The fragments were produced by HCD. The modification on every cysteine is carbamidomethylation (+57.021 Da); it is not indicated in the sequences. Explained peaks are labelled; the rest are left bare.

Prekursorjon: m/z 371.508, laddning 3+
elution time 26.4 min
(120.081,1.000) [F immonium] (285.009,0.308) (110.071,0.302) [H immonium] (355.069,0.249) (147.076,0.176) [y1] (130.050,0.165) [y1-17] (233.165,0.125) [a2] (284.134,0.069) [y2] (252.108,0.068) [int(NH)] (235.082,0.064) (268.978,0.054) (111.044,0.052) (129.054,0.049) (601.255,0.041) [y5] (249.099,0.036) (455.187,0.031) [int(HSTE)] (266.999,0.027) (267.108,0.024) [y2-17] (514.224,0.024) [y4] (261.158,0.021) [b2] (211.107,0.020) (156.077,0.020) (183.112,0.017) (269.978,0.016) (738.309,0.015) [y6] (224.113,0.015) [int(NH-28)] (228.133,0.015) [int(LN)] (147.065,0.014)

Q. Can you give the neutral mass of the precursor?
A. The calculation (m/z − 1.00728) × 3 returns 1111.502 Da.

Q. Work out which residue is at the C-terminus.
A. Glutamine, i.e. Q.

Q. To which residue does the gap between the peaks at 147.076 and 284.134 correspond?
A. Delta = 137.058; match: histidine (H) (residue mass 137.059).

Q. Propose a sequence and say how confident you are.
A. FLNHSTEHQ
Certainty: 99%

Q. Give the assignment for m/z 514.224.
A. m/z 514.224 represents y4, namely the last 4 residues (TEHQ), charge 1+.

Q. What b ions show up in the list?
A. b2.

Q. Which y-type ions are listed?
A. y1, y2, y4, y5 and y6.

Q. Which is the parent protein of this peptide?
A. Histamine N-methyltransferase (HNMT, P50135), residues 22 to 30.